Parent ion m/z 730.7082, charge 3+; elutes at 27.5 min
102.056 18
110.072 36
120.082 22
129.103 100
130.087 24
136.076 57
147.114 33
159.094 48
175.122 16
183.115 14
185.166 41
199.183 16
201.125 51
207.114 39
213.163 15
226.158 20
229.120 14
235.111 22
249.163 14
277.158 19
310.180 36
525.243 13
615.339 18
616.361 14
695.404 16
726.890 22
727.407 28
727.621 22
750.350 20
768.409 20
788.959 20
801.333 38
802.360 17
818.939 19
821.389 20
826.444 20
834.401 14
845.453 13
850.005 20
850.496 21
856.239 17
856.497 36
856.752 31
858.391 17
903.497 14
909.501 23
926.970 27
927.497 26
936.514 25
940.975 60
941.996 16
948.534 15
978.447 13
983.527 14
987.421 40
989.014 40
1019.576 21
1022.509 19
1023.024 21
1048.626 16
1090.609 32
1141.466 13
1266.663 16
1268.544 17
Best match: RDGLDEDWLAAAQRSPVYK
ID confidence: 90%
Modified residues: none | Precursor mass error: +7.4 ppm | Explained intensity: 36% | Backbone bonds with an ion: 7 of 18 | Protein: Nitrate reductase (DEACI_1356, A0A8S0VWC2) | Position in protein: 312-330 | Neutral mass: 2189.103 Da | Order not shown by the fragments: R1-D7, A12-V17
Annotation: 129.10 y1-H2O | 940.98 b17++ | 136.08 immonium Y | 159.09 immonium W | 987.42 b8 | 801.33 b7 | 310.18 y2 | 147.11 y1 | 1090.61 y10 | 130.09 y1-NH3 | 1019.58 y9 | 1022.51 b18++ | 102.06 immonium E | 695.40 y12++ | 948.53 y8 | 834.40 b15-NH3++

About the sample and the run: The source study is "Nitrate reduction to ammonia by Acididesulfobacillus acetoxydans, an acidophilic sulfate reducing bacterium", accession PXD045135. Organism of origin: Acididesulfobacillus acetoxydans. Sample conditions: strain: DSM 29876; material: cells; medium: anoxic basal medium with glycerol and yeast extract; time: mid-exponential phase; treatment: nitrate as electron acceptor (20 mM nitrate). The digesting enzyme was trypsin. For these measurements the instrument was Orbitrap Exploris 480 and fragmentation was done by HCD.